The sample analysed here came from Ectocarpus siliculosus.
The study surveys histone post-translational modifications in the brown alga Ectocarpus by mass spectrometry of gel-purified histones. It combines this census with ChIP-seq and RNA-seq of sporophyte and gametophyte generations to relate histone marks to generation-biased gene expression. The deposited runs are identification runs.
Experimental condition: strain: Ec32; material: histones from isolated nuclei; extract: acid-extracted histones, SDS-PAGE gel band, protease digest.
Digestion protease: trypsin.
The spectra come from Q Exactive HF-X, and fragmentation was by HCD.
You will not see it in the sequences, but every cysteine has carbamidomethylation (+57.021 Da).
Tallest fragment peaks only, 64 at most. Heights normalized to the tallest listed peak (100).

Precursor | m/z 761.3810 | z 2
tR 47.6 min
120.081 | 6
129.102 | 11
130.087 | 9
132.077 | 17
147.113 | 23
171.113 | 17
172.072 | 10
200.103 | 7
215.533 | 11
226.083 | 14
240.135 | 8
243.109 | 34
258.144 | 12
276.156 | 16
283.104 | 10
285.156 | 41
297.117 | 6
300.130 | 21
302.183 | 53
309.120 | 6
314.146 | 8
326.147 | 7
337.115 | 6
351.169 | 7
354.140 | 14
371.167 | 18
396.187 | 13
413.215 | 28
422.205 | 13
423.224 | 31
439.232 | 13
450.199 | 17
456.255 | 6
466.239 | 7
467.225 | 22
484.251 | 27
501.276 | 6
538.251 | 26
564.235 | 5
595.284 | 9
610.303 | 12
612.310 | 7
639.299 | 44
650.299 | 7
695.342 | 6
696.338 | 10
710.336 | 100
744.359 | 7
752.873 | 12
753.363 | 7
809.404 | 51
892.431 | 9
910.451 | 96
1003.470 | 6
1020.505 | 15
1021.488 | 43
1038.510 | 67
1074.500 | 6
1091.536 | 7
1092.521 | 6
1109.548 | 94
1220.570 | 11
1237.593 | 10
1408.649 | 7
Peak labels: [(147.113, "y1 +K"), (276.156, "y2 +E"), (423.224, "y3 +F"), (538.251, "y4 +D"), (639.299, "y5 +T"), (710.336, "y6 +A"), (809.404, "y7 +V"), (910.451, "y8 +T"), (1038.510, "y9 +Q"), (1109.548, "y10 +A"), (171.113, "b2 +LG"), (285.156, "b3 +N"), (413.215, "b4 +Q"), (484.251, "b5 +A"), (612.310, "b6 +Q"), (129.102, "y1-H2O"), (130.087, "y1-NH3"), (258.144, "y2-H2O"), (1020.505, "y9-H2O"), (1021.488, "y9-NH3"), (1091.536, "y10-H2O"), (1092.521, "y10-NH3"), (1220.570, "y11-NH3"), (610.303, "y11-H2O^2+"), (396.187, "b4-NH3"), (466.239, "b5-H2O"), (467.225, "b5-NH3"), (595.284, "b6-NH3"), (695.342, "b7-H2O"), (696.338, "b7-NH3"), (456.255, "a5"), (752.873, "p-NH3^2+"), (172.072, "GN internal"), (200.103, "QA internal"), (243.109, "NQ internal"), (300.130, "GNQ internal"), (314.146, "NQA internal"), (371.167, "GNQA internal"), (120.081, "imm(F)")]
Rank 1: LGNQAQTVATDFEK (confident)
PTMs: none
Molecular formula: C65H104N18O24
Monoisotopic mass: 1520.7471 Da
From protein: Proteasome subunit beta (Esi_0339_0017, D7FY33)
Protein's organism: Ectocarpus siliculosus